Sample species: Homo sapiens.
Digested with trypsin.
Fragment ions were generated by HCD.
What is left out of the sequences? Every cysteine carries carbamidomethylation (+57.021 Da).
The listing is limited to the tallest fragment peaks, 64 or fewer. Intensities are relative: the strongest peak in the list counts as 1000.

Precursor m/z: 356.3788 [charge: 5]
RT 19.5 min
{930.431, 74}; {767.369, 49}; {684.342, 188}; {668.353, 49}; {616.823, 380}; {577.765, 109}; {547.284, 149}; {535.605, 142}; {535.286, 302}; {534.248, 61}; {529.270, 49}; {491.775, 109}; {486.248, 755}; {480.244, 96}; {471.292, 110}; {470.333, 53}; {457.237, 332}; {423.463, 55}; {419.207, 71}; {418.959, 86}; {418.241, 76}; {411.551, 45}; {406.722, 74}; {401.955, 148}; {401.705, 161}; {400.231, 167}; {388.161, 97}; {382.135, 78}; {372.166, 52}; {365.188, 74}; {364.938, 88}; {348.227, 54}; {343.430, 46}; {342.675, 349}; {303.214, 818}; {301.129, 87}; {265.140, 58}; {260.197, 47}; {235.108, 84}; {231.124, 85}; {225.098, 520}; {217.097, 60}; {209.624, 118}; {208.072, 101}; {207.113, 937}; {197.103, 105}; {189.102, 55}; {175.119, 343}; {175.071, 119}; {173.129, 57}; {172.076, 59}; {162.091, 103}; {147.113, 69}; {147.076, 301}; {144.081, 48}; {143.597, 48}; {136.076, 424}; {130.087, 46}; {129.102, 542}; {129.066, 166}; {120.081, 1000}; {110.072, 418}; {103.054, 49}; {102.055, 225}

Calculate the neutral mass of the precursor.
The neutral mass is 1776.858 Da, from (m/z − 1.00728) × 5.

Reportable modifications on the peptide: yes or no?
No modification to report.

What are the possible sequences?
1. SSFSHYSGLKHEDKR - near certain

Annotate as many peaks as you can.
120.08 immonium F | 207.11 internal SF-CO | 303.21 y(2) | 486.25 y(12)+++ | 225.10 internal SH | 136.08 immonium Y | 110.07 immonium H | 616.82 y(10)++ | 342.68 y(5)++ | 175.12 y(1) | 457.24 y(11)+++ | 535.29 y(9)++ | 147.08 a(2) | 102.06 immonium E | 684.34 y(5) | 400.23 y(3)-H2O | 547.28 y(4) | 175.07 b(2) | 209.62 y(3)++ | 491.78 y(8)++ | 197.10 internal SH-CO | 388.16 internal SHY | 301.13 internal HY | 235.11 internal SF | 382.14 internal HED | 418.24 y(3) | 406.72 y(6)++ | 217.10 internal SF-H2O | 265.14 y(4)-H2O++ | 372.17 internal FSH | 529.27 y(4)-H2O | 143.60 y(2)-NH3++ | 411.55 y(10)+++

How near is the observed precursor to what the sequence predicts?
Computed m/z 356.3781, giving +1.8 ppm error.